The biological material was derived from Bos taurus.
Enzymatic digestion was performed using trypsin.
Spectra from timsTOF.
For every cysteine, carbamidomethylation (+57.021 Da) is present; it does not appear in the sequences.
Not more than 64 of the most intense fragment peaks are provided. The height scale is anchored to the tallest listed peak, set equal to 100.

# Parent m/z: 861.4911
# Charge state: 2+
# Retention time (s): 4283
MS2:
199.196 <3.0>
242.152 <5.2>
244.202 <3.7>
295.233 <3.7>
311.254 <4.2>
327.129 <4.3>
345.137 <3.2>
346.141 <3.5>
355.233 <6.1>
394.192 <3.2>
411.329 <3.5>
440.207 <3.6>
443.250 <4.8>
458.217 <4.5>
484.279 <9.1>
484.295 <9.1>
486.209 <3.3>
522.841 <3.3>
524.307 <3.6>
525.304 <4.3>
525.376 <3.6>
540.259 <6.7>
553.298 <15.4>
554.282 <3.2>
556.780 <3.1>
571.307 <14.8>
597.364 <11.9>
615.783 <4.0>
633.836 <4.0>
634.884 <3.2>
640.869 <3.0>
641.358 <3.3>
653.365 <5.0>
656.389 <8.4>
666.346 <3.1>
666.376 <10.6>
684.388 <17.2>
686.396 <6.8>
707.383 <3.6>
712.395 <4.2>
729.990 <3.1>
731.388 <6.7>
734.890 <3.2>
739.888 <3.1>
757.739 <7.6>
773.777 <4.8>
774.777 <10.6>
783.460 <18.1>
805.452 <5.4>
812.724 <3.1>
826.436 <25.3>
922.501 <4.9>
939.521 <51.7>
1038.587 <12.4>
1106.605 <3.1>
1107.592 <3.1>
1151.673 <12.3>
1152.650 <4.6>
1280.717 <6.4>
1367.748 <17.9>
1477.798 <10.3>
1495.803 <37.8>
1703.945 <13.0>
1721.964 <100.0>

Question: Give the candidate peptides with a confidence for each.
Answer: LIQSELVLNDLHLSK 0.99

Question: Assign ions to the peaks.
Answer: 1721.964 parent | 939.521 y8 | 1495.803 y13 | 826.436 y7 | 783.460 b7 | 1367.748 y12 | 684.388 b6 | 553.298 b5-H2O | 571.307 b5 | 1038.587 y9 | 1151.673 y10 | 597.364 y5 | 666.376 b6-H2O | 1477.798 y13-H2O | 1280.717 y11 | 355.233 b3 | 922.501 y8-NH3 | 327.129 QSE-H2O internal | 712.395 y6 | 345.137 QSE internal | 554.282 b5-NH3 | 739.888 y13-NH3^2 | 1107.592 b10-H2O

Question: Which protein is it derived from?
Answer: Thyroid hormone receptor interactor 11 (TRIP11, A0A3Q1MQ84), residues 563 to 577.